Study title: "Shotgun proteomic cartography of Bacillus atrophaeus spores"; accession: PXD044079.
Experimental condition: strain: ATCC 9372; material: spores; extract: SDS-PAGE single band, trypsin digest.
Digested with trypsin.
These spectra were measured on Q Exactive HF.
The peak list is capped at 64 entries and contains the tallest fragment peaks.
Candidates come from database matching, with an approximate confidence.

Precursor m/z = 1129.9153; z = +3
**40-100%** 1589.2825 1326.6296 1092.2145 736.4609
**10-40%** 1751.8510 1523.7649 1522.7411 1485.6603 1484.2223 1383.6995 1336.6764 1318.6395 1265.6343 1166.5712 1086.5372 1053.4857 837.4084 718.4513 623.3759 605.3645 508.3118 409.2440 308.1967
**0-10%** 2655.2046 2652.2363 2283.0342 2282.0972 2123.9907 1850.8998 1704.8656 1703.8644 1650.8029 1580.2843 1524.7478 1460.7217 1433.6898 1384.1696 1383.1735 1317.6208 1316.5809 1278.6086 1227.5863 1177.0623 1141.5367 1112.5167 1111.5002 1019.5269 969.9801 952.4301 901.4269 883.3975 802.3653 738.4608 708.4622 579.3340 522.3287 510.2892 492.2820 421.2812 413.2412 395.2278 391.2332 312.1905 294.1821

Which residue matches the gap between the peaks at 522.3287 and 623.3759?
The spacing of 101.0472 matches threonine (T), whose residue mass is 101.0477.

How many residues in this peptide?
Residue count: 31.

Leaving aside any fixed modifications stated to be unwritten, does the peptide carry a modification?
No, none to report.

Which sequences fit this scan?
IPPLTTIPTTAGTGSEVTQWAVITDEEREFK (confidence 99%)

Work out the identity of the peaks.
y2 294.1821
y4 579.3340
y6 837.4084
y7 952.4301
y8 1053.4857
y9 1166.5712
y10 1265.6343
y11 1336.6764
y12 1522.7411
y13 1650.8029
y14 1751.8510
y15 1850.8998
y18 2123.9907
y20 2282.0972
y20(2+) 1141.5367
y21(2+) 1177.0623
y22(2+) 1227.5863
y24 2652.2363
y24(2+) 1326.6296
y25(2+) 1383.1735
y26(2+) 1433.6898
y27(2+) 1484.2223
y29(2+) 1589.2825
y30(3+) 1092.2145
b3 308.1967
b4 421.2812
b5 522.3287
b6 623.3759
b7 736.4609
y11-H2O 1318.6395
y24-H2O(2+) 1317.6208
y29-H2O(2+) 1580.2843
b6-H2O 605.3645
b7-H2O 718.4513
a7 708.4622
internal PLT 312.1905
internal PPLT 409.2440
internal PPLTT 510.2892